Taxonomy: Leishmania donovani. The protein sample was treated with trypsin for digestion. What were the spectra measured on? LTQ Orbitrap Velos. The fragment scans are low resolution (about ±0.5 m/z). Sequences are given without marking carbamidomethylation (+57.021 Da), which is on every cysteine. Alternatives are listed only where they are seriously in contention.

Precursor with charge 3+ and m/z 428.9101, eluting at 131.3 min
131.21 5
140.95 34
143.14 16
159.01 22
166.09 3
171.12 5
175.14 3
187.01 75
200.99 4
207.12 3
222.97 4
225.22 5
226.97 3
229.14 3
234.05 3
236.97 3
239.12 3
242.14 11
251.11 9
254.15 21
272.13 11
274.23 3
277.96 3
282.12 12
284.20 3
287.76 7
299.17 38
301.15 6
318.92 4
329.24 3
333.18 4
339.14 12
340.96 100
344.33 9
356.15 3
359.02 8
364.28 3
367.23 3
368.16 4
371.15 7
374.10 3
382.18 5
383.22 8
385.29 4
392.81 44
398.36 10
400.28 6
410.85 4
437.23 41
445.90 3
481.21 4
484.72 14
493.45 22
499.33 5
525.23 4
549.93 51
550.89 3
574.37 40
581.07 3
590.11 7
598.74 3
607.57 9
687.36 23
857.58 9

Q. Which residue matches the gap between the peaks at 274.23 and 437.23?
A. The gap is 163.00, which matches tyrosine (Y), residue mass 163.06.

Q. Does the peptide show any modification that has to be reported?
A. No, none to report.

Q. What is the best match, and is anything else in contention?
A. ADLQAVLHYVR
Est. probability: 99%

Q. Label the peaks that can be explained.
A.
ion	m/z
y1 +R	175.14
y2 +V	274.23
y3 +Y	437.23
y4 +H	574.37
y5 +L	687.36
y5^2	344.33
y7 +AV	857.58
y8^2 +Q	493.45
y9^2 +L	549.93
y10^2 +D	607.57
b2 +AD	187.01
b5 +LQA	499.33
b7^2 +VL	356.15
b3-H2O	282.12
b5-H2O	481.21
a2	159.01
a3	272.13
y8-NH3^2 or y8-H2O^2	484.72

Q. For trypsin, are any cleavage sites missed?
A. Missed cleavages: none.

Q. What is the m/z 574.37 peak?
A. The peak at m/z 574.37 is assigned to y4, which represents the last 4 residues (HYVR), charge 1+.

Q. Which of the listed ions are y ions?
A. y1, y2, y3, y4, y5, y7, y8, y9 and y10.